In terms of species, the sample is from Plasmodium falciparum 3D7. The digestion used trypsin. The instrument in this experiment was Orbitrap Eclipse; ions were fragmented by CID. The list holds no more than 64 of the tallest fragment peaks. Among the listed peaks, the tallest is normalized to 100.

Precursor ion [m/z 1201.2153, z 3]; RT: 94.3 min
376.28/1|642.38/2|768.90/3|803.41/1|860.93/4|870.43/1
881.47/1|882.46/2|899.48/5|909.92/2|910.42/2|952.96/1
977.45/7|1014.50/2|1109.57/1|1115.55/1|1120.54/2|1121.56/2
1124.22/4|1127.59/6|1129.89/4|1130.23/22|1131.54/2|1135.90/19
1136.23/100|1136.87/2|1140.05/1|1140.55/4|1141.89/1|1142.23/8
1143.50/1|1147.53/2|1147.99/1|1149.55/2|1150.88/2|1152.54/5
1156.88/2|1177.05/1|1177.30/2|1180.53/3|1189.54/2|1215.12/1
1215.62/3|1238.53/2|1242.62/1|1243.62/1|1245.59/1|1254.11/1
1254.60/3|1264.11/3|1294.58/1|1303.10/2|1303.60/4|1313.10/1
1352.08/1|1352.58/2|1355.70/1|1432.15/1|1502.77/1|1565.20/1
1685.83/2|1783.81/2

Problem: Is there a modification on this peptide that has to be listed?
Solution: Yes, it is modified: a TMT 6/10/11-plex tag on the N-terminus, carbamidomethylation on C5, a TMT 6/10/11-plex tag on K9, phosphorylation on S10, phosphorylation on S13 and a TMT 6/10/11-plex tag on K23.

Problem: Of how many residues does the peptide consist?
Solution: 23 residues.

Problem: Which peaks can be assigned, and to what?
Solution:
m/z 977.45: b_6
m/z 1127.59: y_7
m/z 899.48: y_5
m/z 1303.60: b_18-H3PO4++ 13C
m/z 860.93: b_11-H3PO4++
m/z 768.90: b_9++
m/z 1264.11: y_17-H3PO4++
m/z 1352.58: b_18++ 13C
m/z 910.42: b_11++ 13C
m/z 1014.50: y_6
m/z 1303.10: b_18-H3PO4++
m/z 909.92: b_11++
m/z 882.46: y_5-NH3
m/z 1685.83: y_12-H3PO4
m/z 1783.81: y_12
m/z 642.38: y_3
m/z 1243.62: y_8 13C
m/z 1313.10: y_17++
m/z 1242.62: y_8
m/z 1109.57: y_7-H2O
m/z 881.47: y_5-H2O
m/z 1352.08: b_18++
m/z 1355.70: y_9
m/z 1245.59: b_17-H3PO4++
m/z 1502.77: y_10
m/z 376.28: y_1
m/z 803.41: b_10-H3PO4++

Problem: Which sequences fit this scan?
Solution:
  [TMT6plex]-TEEIC[Carbamidomethyl]DTTK[TMT6plex]S[Phospho]DNS[Phospho]FLDIDQEHEK[TMT6plex] (prob. 85%)
  [TMT6plex]-TEEIC[Carbamidomethyl]DT[Phospho]TK[TMT6plex]SDNS[Phospho]FLDIDQEHEK[TMT6plex] (prob. 5%)
  [TMT6plex]-TEEIC[Carbamidomethyl]DTT[Phospho]K[TMT6plex]SDNS[Phospho]FLDIDQEHEK[TMT6plex] (prob. 5%)

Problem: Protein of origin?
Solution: Uncharacterized protein (PF3D7_0507800, Q8I425), residues 167 to 189.

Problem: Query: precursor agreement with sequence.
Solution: Calculated m/z 1201.2136 implies an error of +1.4 ppm.